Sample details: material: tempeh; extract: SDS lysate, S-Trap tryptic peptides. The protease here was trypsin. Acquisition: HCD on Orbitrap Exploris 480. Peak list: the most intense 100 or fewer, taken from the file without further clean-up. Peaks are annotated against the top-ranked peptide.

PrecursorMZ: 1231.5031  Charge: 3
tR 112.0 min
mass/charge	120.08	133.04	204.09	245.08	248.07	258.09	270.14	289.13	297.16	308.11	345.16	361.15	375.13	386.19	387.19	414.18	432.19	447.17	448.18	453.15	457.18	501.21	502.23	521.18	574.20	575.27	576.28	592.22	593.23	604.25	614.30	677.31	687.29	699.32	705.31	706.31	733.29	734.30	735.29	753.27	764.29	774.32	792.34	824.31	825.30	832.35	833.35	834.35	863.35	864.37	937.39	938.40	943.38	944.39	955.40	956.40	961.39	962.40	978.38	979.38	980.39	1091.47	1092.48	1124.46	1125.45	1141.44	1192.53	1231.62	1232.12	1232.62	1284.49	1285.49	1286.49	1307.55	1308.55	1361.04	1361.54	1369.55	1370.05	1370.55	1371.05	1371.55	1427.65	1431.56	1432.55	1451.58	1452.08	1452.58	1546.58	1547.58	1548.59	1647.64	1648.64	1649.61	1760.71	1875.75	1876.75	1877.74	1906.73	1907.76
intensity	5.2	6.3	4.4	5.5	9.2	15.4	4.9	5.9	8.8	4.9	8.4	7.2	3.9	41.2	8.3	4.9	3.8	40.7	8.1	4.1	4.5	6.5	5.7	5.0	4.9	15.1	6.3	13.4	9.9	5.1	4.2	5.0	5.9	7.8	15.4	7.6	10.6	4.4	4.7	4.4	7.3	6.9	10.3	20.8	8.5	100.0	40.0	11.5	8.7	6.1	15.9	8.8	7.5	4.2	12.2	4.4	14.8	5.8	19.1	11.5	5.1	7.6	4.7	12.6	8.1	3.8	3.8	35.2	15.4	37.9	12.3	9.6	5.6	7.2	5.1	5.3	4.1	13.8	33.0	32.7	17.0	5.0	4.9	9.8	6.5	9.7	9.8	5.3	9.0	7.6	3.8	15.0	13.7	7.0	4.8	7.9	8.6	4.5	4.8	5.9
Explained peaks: y4 at 447.17, y5 +K at 575.27, y6 +C[Carbamidomethyl] at 735.29, y7 +P at 832.35, y8 +E at 961.39, y9 +Y at 1124.46, y10 +C[Carbamidomethyl] at 1284.49, y11 +F at 1431.56, y12 +D at 1546.58, y13 +T at 1647.64, y14 +I at 1760.71, y15 +D at 1875.75, y22 2+ at 1369.55, b2 +SC[Carbamidomethyl] at 248.07, b3 +I at 361.15, b4 +C[Carbamidomethyl] at 521.18, b5 +A at 592.22, b6 +L at 705.31, b7 +S at 792.34, b8 +Y at 955.40, y2-H2O at 245.08, y8-H2O at 943.38, y22-NH3 2+ at 1361.04, b5-H2O at 574.20, b6-H2O at 687.29, b7-H2O at 774.32, b8-H2O at 937.39, a6 at 677.31, int(PC[Carbamidomethyl]) at 258.09, int(C[Carbamidomethyl]K) at 289.13, int(PAQ) at 297.16, int(C[Carbamidomethyl]F) at 308.11, int(IC[Carbamidomethyl]A) at 345.16, int(C[Carbamidomethyl]VD) at 375.13, int(PC[Carbamidomethyl]K) at 386.19, int(C[Carbamidomethyl]ALS) at 432.19, int(C[Carbamidomethyl]YE) at 453.15, int(PAQC[Carbamidomethyl]) at 457.18, int(PAQC[Carbamidomethyl]F) at 604.25, int(PC[Carbamidomethyl]KPSE) at 699.32, int(PAQC[Carbamidomethyl]FC[Carbamidomethyl]) at 764.29, imm(F) at 120.08, imm(C(cam)) at 133.04, int(PC[Carbamidomethyl]K) isotope at 387.19, y4 isotope at 448.18, y5 isotope at 576.28, b6 isotope at 706.31, y7 isotope at 833.35, y7 2nd isotope at 834.35, b8-H2O isotope at 938.40, y8-H2O isotope at 944.39, b8 isotope at 956.40, y8 isotope at 962.40, y9 isotope at 1125.45, y10 isotope at 1285.49, y10 2nd isotope at 1286.49, y22-NH3 2+ isotope at 1361.54, y22 2+ isotope at 1370.05, y22 2+ 2nd isotope at 1370.55, y22 2+ 3rd isotope at 1371.05, y12 isotope at 1547.58, y12 2nd isotope at 1548.59, y13 isotope at 1648.64, y15 isotope at 1876.75, y15 2nd isotope at 1877.74
Sequence: SC[Carbamidomethyl]IC[Carbamidomethyl]ALSYPAQC[Carbamidomethyl]FC[Carbamidomethyl]VDITDFC[Carbamidomethyl]YEPC[Carbamidomethyl]KPSED
Estimated probability: 99%
Modifications: carbamidomethylation on C2, carbamidomethylation on C4, carbamidomethylation on C12, carbamidomethylation on C14, carbamidomethylation on C21 and carbamidomethylation on C25; Molecular formula: C156H230N38O54S6; Explained intensity: 71%; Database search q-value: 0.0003; Observed mass: 3691.487 Da; Cleavage: one end was not made by the enzyme